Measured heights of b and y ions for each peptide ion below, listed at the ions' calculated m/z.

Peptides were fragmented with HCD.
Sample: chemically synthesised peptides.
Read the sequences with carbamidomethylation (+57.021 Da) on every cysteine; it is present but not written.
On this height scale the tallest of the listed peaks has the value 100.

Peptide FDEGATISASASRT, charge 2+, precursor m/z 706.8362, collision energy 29
> m/z 679.337, intensità 100 <y7>
> m/z 893.469, intensità 59 <y9>
> m/z 792.421, intensità 41 <y8>
> m/z 263.103, intensità 31 <b2>
> m/z 1021.527, intensità 28 <y11>
> m/z 592.305, intensità 23 <y6>
> m/z 521.268, intensità 19 <y5>
> m/z 964.506, intensità 12 <y10>
> m/z 1150.570, intensità 11 <y12>
> m/z 392.145, intensità 9 <b3>
> m/z 434.236, intensità 8 <y4>
> m/z 520.204, intensità 7 <b5>
> m/z 449.167, intensità 6 <b4>
> m/z 363.199, intensità 5 <y3>
> m/z 621.251, intensità 5 <b6>
> m/z 1265.597, intensità 5 <y13>
> m/z 276.167, intensità 2 <y2>
> m/z 734.336, intensità 2 <b7>
> m/z 575.789, intensità 1 <y12++>

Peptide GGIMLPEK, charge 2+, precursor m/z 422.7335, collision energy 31
> m/z 373.208, intensità 100 <y3>
> m/z 617.333, intensità 78 <y5>
> m/z 486.292, intensità 42 <y4>
> m/z 228.134, intensità 20 <b3>
> m/z 147.113, intensità 8 <y1>
> m/z 730.417, intensità 6 <y6>
> m/z 276.155, intensità 5 <y2>
> m/z 359.175, intensità 5 <b4>
> m/z 365.712, intensità 4 <y6++>
> m/z 115.050, intensità 3 <b2>

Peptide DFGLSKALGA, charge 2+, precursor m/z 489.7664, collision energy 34
> m/z 320.124, intensità 100 <b3>
> m/z 263.103, intensità 96 <b2>
> m/z 716.430, intensità 96 <y8>
> m/z 546.325, intensità 92 <y6>
> m/z 147.076, intensità 50 <y2>
> m/z 459.293, intensità 29 <y5>
> m/z 719.372, intensità 21 <b7>
> m/z 659.409, intensità 17 <y7>
> m/z 260.160, intensità 7 <y3>
> m/z 433.208, intensità 7 <b4>
> m/z 832.456, intensità 7 <b8>
> m/z 331.198, intensità 6 <y4>
> m/z 520.240, intensità 4 <b5>
> m/z 648.335, intensità 3 <b6>
> m/z 889.478, intensità 2 <b9>
> m/z 330.208, intensità 1 <y7++>

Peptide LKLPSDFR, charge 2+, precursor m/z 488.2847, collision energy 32
> m/z 621.299, intensità 100 <y5>
> m/z 734.383, intensità 58 <y6>
> m/z 322.187, intensità 49 <y2>
> m/z 242.186, intensità 31 <b2>
> m/z 270.181, intensità 24 <b5++>
> m/z 355.270, intensità 24 <b3>
> m/z 311.153, intensità 7 <y5++>
> m/z 175.119, intensità 5 <y1>
> m/z 431.743, intensità 3 <y7++>
> m/z 524.246, intensità 3 <y4>
> m/z 862.478, intensità 3 <y7>
> m/z 367.695, intensità 2 <y6++>
> m/z 437.214, intensità 1 <y3>

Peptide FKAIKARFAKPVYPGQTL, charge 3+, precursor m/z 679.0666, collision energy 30
> m/z 233.150, intensità 100 <y2>
> m/z 760.959, intensità 82 <b13++>
> m/z 902.025, intensità 68 <b16++>
> m/z 880.515, intensità 52 <y16++>
> m/z 515.282, intensità 51 <y5>
> m/z 276.171, intensità 46 <b2>
> m/z 132.102, intensità 32 <y1>
> m/z 581.366, intensità 22 <b10++>
> m/z 347.208, intensità 18 <b3>
> m/z 837.996, intensità 12 <b15++>
> m/z 874.467, intensità 11 <y8>
> m/z 952.549, intensità 11 <b17++>
> m/z 460.292, intensità 9 <b4>
> m/z 678.346, intensità 9 <y6>
> m/z 944.562, intensità 9 <y17++>
> m/z 1033.630, intensità 9 <b9>
> m/z 1161.725, intensità 9 <b10>
> m/z 809.485, intensità 8 <b14++>
> m/z 361.208, intensità 6 <y3>
> m/z 844.996, intensità 6 <y15++>

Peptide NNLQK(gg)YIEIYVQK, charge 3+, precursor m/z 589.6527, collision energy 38
> m/z 779.430, intensità 100 <y6>
> m/z 229.093, intensità 95 <b2>
> m/z 537.303, intensità 91 <y4>
> m/z 374.240, intensità 66 <y3>
> m/z 342.177, intensità 60 <b3>
> m/z 275.171, intensità 58 <y2>
> m/z 650.387, intensità 57 <y5>
> m/z 147.113, intensità 38 <y1>
> m/z 892.514, intensità 30 <y7>
> m/z 1055.577, intensità 19 <y8>
> m/z 470.236, intensità 17 <b4>
> m/z 875.437, intensità 12 <b6>
> m/z 269.155, intensità 8 <y4++>
> m/z 712.374, intensità 7 <b5>

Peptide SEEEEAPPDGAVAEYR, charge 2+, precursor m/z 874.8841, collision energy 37
> m/z 1074.521, intensità 100 <y10>
> m/z 765.389, intensità 67 <y7>
> m/z 217.082, intensità 34 <b2>
> m/z 537.764, intensità 33 <y10++>
> m/z 338.182, intensità 31 <y2>
> m/z 977.469, intensità 28 <y9>
> m/z 538.262, intensità 23 <y4>
> m/z 1145.559, intensità 18 <y11>
> m/z 346.124, intensità 17 <b3>
> m/z 880.416, intensità 17 <y8>
> m/z 489.238, intensità 11 <y9++>
> m/z 175.119, intensità 9 <y1>
> m/z 475.167, intensità 7 <b4>
> m/z 637.330, intensità 7 <y5>
> m/z 1274.601, intensità 5 <y12>
> m/z 467.225, intensità 3 <y3>
> m/z 604.210, intensità 3 <b5>
> m/z 708.367, intensità 3 <y6>
> m/z 1403.644, intensità 2 <y13>

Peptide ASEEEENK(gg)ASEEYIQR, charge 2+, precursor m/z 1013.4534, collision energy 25
> m/z 995.479, intensità 100 <y8>
> m/z 924.442, intensità 84 <y7>
> m/z 1031.428, intensità 40 <b8>
> m/z 303.178, intensità 38 <y2>
> m/z 579.325, intensità 32 <y4>
> m/z 1102.465, intensità 31 <b9>
> m/z 708.367, intensità 30 <y5>
> m/z 416.262, intensità 29 <y3>
> m/z 1351.660, intensità 28 <y10>
> m/z 1237.617, intensità 26 <y9>
> m/z 175.119, intensità 25 <y1>
> m/z 837.410, intensità 19 <y6>
> m/z 1480.703, intensità 18 <y11>
> m/z 675.247, intensità 16 <b6>
> m/z 869.898, intensità 16 <y13++>
> m/z 805.376, intensità 14 <y12++>
> m/z 789.290, intensità 13 <b7>
> m/z 934.419, intensità 13 <y14++>
> m/z 546.204, intensità 12 <b5>
> m/z 417.162, intensità 11 <b4>
> m/z 1189.497, intensità 7 <b10>
> m/z 1318.539, intensità 7 <b11>
> m/z 1447.582, intensità 7 <b12>
> m/z 1610.645, intensità 7 <b13>
> m/z 977.935, intensità 6 <y15++>
> m/z 740.855, intensità 5 <y11++>
> m/z 1723.729, intensità 5 <b14>
> m/z 1609.745, intensità 4 <y12>
> m/z 288.119, intensità 3 <b3>

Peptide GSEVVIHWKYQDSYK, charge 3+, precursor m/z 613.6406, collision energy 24
> m/z 733.875, intensità 100 <y11++>
> m/z 783.409, intensità 98 <y12++>
> m/z 847.930, intensità 72 <y13++>
> m/z 684.341, intensità 45 <y10++>
> m/z 627.799, intensità 29 <y9++>
> m/z 274.103, intensità 17 <b3>
> m/z 145.061, intensità 15 <b2>
> m/z 373.172, intensità 13 <b4>
> m/z 559.269, intensità 13 <y8++>
> m/z 803.357, intensità 12 <y6>
> m/z 397.208, intensità 9 <y3>
> m/z 722.383, intensità 9 <b7>
> m/z 721.857, intensità 8 <b12++>
> m/z 472.240, intensità 7 <b5>
> m/z 1117.531, intensità 6 <y8>
> m/z 147.113, intensità 3 <y1>
> m/z 466.230, intensità 3 <y7++>
> m/z 640.294, intensità 3 <y5>
> m/z 931.452, intensità 3 <y7>
> m/z 765.373, intensità 2 <b13++>
> m/z 846.904, intensità 1 <b14++>

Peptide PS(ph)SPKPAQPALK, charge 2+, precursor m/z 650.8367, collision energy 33
> m/z 724.435, intensità 100 <y7>
> m/z 428.287, intensità 26 <y4>
> m/z 475.295, intensità 13 <y9++>
> m/z 949.583, intensità 13 <y9>
> m/z 260.197, intensità 12 <y2>
> m/z 147.113, intensità 11 <y1>
> m/z 852.530, intensità 5 <y8>
> m/z 627.382, intensità 3 <y6>
> m/z 362.721, intensità 2 <y7++>
> m/z 426.769, intensità 2 <y8++>
> m/z 518.811, intensità 2 <y10++>
> m/z 1036.615, intensità 2 <y10>
> m/z 521.242, intensità 1 <b10++>
> m/z 556.345, intensità 1 <y5>

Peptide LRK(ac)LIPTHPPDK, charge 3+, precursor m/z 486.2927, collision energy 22
> m/z 791.405, intensità 100 <y7>
> m/z 396.206, intensità 71 <y7++>
> m/z 655.883, intensità 55 <b11++>
> m/z 456.245, intensità 53 <y4>
> m/z 553.382, intensità 52 <b4>
> m/z 666.466, intensità 43 <b5>
> m/z 501.316, intensità 37 <b8++>
> m/z 333.737, intensità 32 <b5++>
> m/z 277.195, intensità 21 <b4++>
> m/z 147.113, intensità 17 <y1>
> m/z 864.567, intensità 10 <b7>
> m/z 593.304, intensità 9 <y5>
> m/z 297.156, intensità 8 <y5++>
> m/z 694.352, intensità 7 <y6>
> m/z 228.626, intensità 4 <y4++>
> m/z 382.263, intensità 4 <b6++>
> m/z 440.298, intensità 4 <b3>
> m/z 432.787, intensità 3 <b7++>
> m/z 1001.625, intensità 3 <b8>
> m/z 359.193, intensità 2 <y3>
> m/z 452.748, intensità 2 <y8++>
> m/z 549.843, intensità 1 <b9++>
> m/z 904.489, intensità 1 <y8>

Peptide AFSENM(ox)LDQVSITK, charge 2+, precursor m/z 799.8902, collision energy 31
> m/z 448.277, intensità 100 <y4>
> m/z 248.160, intensità 89 <y2>
> m/z 790.430, intensità 85 <y7>
> m/z 903.515, intensità 68 <y8>
> m/z 219.113, intensità 57 <b2>
> m/z 1164.593, intensità 36 <y10>
> m/z 675.404, intensità 30 <y6>
> m/z 547.345, intensità 28 <y5>
> m/z 147.113, intensità 25 <y1>
> m/z 306.145, intensità 25 <b3>
> m/z 361.245, intensità 25 <y3>
> m/z 1050.550, intensità 24 <y9>
> m/z 582.800, intensità 16 <y10++>
> m/z 1380.667, intensità 16 <y12>
> m/z 690.837, intensità 7 <y12++>
> m/z 696.266, intensità 7 <b6>
> m/z 1293.635, intensità 7 <y11>
> m/z 924.377, intensità 5 <b8>
> m/z 435.187, intensità 4 <b4>
> m/z 809.350, intensità 3 <b7>
> m/z 1151.504, intensità 3 <b10>
> m/z 525.779, intensità 2 <y9++>
> m/z 549.230, intensità 2 <b5>